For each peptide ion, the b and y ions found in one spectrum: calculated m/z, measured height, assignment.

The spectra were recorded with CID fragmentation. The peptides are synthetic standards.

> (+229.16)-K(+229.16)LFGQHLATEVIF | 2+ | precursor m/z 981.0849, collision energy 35
1. 842.003: 100 b(11)^2
2. 792.450: 60 y(7)
3. 898.545: 46 b(12)^2
4. 641.905: 17 b(7)^2
5. 677.424: 13 b(8)^2
6. 585.363: 11 b(6)^2
7. 727.948: 7 b(9)^2
8. 700.512: 5 b(2)
9. 1032.661: 5 b(5)
10. 847.581: 3 b(3)
11. 1169.719: 3 b(6)
12. 1282.804: 3 b(7)
13. 587.428: 2 b(1)
14. 904.602: 2 b(4)
15. 929.509: 1 y(8)
16. 1353.841: 1 b(8)

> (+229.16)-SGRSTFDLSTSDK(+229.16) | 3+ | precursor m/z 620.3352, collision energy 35
1. 490.754: 100 b(7)^2
2. 491.303: 70 y(2)
3. 879.498: 44 y(6)
4. 742.365: 41 b(12)^2
5. 376.276: 23 y(1)
6. 578.335: 12 y(3)
7. 766.414: 11 y(5)
8. 590.812: 10 b(9)^2
9. 547.296: 9 b(8)^2
10. 679.382: 9 y(4)
11. 743.391: 6 y(11)^2
12. 641.335: 4 b(10)^2
13. 433.240: 3 b(6)^2
14. 684.852: 3 b(11)^2
15. 980.500: 3 b(7)
16. 359.706: 2 b(5)^2
17. 265.666: 1 b(3)^2
18. 771.902: 1 y(12)^2
19. 865.473: 1 b(6)
20. 994.525: 1 y(7)
21. 1093.584: 1 b(8)

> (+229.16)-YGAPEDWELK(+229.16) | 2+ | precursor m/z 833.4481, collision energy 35
1. 804.482: 100 y(4)
2. 862.414: 97 b(6)
3. 1145.604: 68 y(7)
4. 521.292: 39 b(3)
5. 1273.663: 24 y(9)
6. 489.360: 23 y(2)
7. 1177.536: 22 b(8)
8. 450.255: 21 b(2)
9. 393.234: 15 b(1)
10. 376.276: 14 y(1)
11. 1290.620: 12 b(9)
12. 747.387: 11 b(5)
13. 919.509: 10 y(5)
14. 1048.551: 7 y(6)
15. 1216.641: 7 y(8)
16. 618.402: 6 y(3)
17. 573.306: 2 y(7)^2

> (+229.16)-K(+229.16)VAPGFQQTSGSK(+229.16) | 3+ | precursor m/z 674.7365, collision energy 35
1. 708.409: 100 y(5)
2. 593.871: 67 b(7)^2
3. 657.900: 65 b(8)^2
4. 607.361: 56 y(4)
5. 668.857: 47 y(11)^2
6. 633.338: 36 y(10)^2
7. 520.329: 34 y(3)
8. 379.270: 29 b(3)^2
9. 757.534: 29 b(3)
10. 751.940: 28 b(10)^2
11. 686.497: 22 b(2)
12. 836.468: 18 y(6)
13. 529.842: 16 b(6)^2
14. 587.428: 15 b(1)
15. 463.308: 14 y(2)
16. 823.967: 13 b(12)^2
17. 376.276: 12 y(1)
18. 780.451: 10 b(11)^2
19. 1265.669: 9 y(10)
20. 343.752: 8 b(2)^2
21. 1058.676: 8 b(6)
22. 1186.735: 8 b(7)
23. 456.308: 7 b(5)^2
24. 964.526: 5 y(7)
25. 294.218: 4 b(1)^2
26. 427.797: 4 b(4)^2
27. 911.608: 2 b(5)
28. 1111.594: 1 y(8)
29. 1168.616: 1 y(9)
30. 1336.706: 1 y(11)

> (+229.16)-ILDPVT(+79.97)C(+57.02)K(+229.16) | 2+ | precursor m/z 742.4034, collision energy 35
1. 571.365: 100 b(3)
2. 913.442: 42 y(5)
3. 816.389: 28 y(4)
4. 536.306: 26 y(2)
5. 376.276: 21 y(1)
6. 456.338: 9 b(2)
7. 343.254: 7 b(1)
8. 1141.553: 6 y(7)
9. 1108.531: 5 b(7)
10. 767.486: 3 b(5)
11. 1028.469: 3 y(6)
12. 457.224: 2 y(5)^2
13. 717.320: 2 y(3)

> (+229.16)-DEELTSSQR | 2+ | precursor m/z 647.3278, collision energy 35
1. 603.282: 100 b(3)
2. 949.458: 85 y(8)
3. 691.373: 75 y(6)
4. 345.197: 68 b(1)
5. 817.414: 60 b(5)
6. 820.416: 57 y(7)
7. 716.366: 56 b(4)
8. 474.240: 52 b(2)
9. 1119.537: 41 b(8)
10. 904.446: 36 b(6)
11. 578.289: 20 y(5)
12. 991.478: 19 b(7)
13. 477.242: 17 y(4)
14. 475.233: 13 y(8)^2
15. 390.210: 10 y(3)
16. 303.178: 4 y(2)
17. 346.190: 4 y(6)^2

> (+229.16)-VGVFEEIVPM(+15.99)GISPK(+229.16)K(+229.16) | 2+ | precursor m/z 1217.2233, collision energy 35
1. 1102.635: 100 b(8)
2. 1331.812: 54 y(8)
3. 1003.566: 51 b(7)
4. 890.482: 33 b(6)
5. 830.586: 23 y(3)
6. 917.618: 20 y(4)
7. 761.440: 10 b(5)
8. 1087.724: 9 y(6)
9. 1430.880: 9 y(9)
10. 485.328: 6 b(3)
11. 632.397: 5 b(4)
12. 1516.828: 4 b(12)
13. 733.534: 3 y(2)
14. 1029.589: 3 b(15)^2
15. 1030.703: 3 y(5)
16. 1543.965: 3 y(10)
17. 1603.860: 3 b(13)
18. 376.276: 2 y(1)
19. 386.260: 2 b(2)
20. 666.410: 2 y(8)^2
21. 1053.108: 2 y(15)^2
22. 1199.687: 2 b(9)
23. 1673.007: 2 y(11)
24. 1346.723: 1 b(10)
25. 1802.050: 1 y(12)
26. 1949.118: 1 y(13)

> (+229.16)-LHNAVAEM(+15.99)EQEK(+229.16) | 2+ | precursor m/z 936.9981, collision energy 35
1. 764.462: 100 b(5)
2. 665.393: 75 b(4)
3. 376.276: 50 y(1)
4. 594.356: 50 b(3)
5. 633.377: 50 y(3)
6. 765.875: 50 y(11)^2
7. 835.499: 50 b(6)
8. 964.541: 50 b(7)
9. 1109.535: 50 y(7)
10. 343.254: 25 b(1)
11. 480.313: 25 b(2)
12. 909.455: 25 y(5)
13. 1279.640: 25 y(9)

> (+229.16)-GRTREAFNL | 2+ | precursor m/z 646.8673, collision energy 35
1. 581.320: 100 b(8)^2
2. 350.724: 21 b(4)^2
3. 524.298: 10 b(7)^2
4. 415.246: 7 b(5)^2
5. 850.442: 5 y(7)
6. 450.764: 4 b(6)^2
7. 700.442: 4 b(4)
8. 443.293: 3 b(2)
9. 503.775: 3 y(8)^2
10. 593.293: 3 y(5)
11. 749.394: 3 y(6)
12. 393.213: 1 y(3)

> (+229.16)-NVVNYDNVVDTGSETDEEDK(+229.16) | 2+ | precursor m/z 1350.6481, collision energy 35
1. 934.483: 100 b(6)
2. 1147.594: 56 b(8)
3. 1766.813: 55 y(14)
4. 1246.663: 49 b(9)
5. 1454.633: 48 y(11)
6. 749.388: 47 y(4)
7. 1361.690: 37 b(10)
8. 1339.606: 36 y(10)
9. 1553.702: 35 y(12)
10. 1048.526: 29 b(7)
11. 1238.559: 29 y(9)
12. 656.393: 24 b(4)
13. 542.350: 22 b(3)
14. 965.462: 20 y(6)
15. 1951.908: 18 b(16)
16. 443.282: 17 b(2)
17. 819.456: 15 b(5)
18. 1181.537: 13 y(8)
19. 1881.840: 12 y(15)
20. 620.345: 9 y(3)
21. 1652.770: 9 y(13)
22. 864.415: 8 y(5)
23. 1094.505: 8 y(7)
24. 1462.738: 7 b(11)
25. 376.276: 6 y(1)
26. 491.303: 6 y(2)
27. 1735.834: 6 b(14)
28. 1519.759: 4 b(12)
29. 1129.511: 2 y(18)^2
30. 1606.791: 2 b(13)
31. 1836.881: 2 b(15)
32. 1022.955: 1 y(16)^2

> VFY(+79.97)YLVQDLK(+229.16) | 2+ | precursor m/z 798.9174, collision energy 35
1. 732.445: 100 y(4)
2. 489.360: 50 y(2)
3. 376.276: 44 y(1)
4. 1108.475: 25 b(8)
5. 1221.559: 22 b(9)
6. 865.390: 15 b(6)
7. 749.383: 13 y(9)^2
8. 490.174: 11 b(3)
9. 766.321: 9 b(5)
10. 831.514: 5 y(5)
11. 604.387: 4 y(3)
12. 653.237: 4 b(4)
13. 675.849: 4 y(8)^2
14. 1107.661: 4 y(7)
15. 944.598: 3 y(6)
16. 993.448: 2 b(7)
17. 554.334: 1 y(7)^2

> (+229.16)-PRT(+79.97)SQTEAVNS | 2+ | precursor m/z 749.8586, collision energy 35
1. 697.337: 100 b(10)^2
2. 640.316: 85 b(9)^2
3. 590.782: 76 b(8)^2
4. 555.263: 28 b(7)^2
5. 835.379: 7 y(8)
6. 620.289: 6 y(6)
7. 879.429: 6 b(5)
8. 1109.519: 6 b(7)
9. 483.324: 4 b(2)
10. 1180.556: 4 b(8)
11. 440.218: 3 b(5)^2
12. 490.742: 3 b(6)^2
13. 519.241: 3 y(5)
14. 664.338: 3 b(3)
15. 980.476: 3 b(6)
16. 1279.625: 3 b(9)
17. 220.093: 2 y(2)
18. 390.198: 1 y(4)

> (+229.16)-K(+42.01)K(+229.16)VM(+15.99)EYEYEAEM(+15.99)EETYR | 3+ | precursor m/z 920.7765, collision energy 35
1. 879.346: 100 y(13)^2
2. 858.950: 30 b(9)^2
3. 958.989: 24 b(11)^2
4. 894.468: 22 b(10)^2
5. 712.897: 19 b(7)^2
6. 1336.536: 11 y(10)
7. 566.844: 10 b(5)^2
8. 648.375: 10 b(6)^2
9. 1044.430: 10 y(8)
10. 568.273: 9 y(4)
11. 856.602: 9 b(3)
12. 844.351: 8 y(6)
13. 794.428: 7 b(8)^2
14. 1293.605: 7 b(16)^2
15. 439.230: 6 y(3)
16. 1465.579: 6 y(11)
17. 428.805: 5 b(3)^2
18. 1173.473: 5 y(9)
19. 697.315: 4 y(5)
20. 1032.507: 4 b(12)^2
21. 1097.028: 4 b(13)^2
22. 379.270: 3 b(2)^2
23. 400.276: 3 b(1)
24. 502.322: 3 b(4)^2
25. 973.393: 3 y(7)
26. 1628.642: 3 y(12)
27. 757.534: 2 b(2)
28. 1161.550: 2 b(14)^2
29. 338.182: 1 y(2)
30. 422.679: 1 y(6)^2
31. 522.719: 1 y(8)^2
32. 1212.074: 1 b(15)^2
33. 1295.743: 1 b(6)
34. 1424.786: 1 b(7)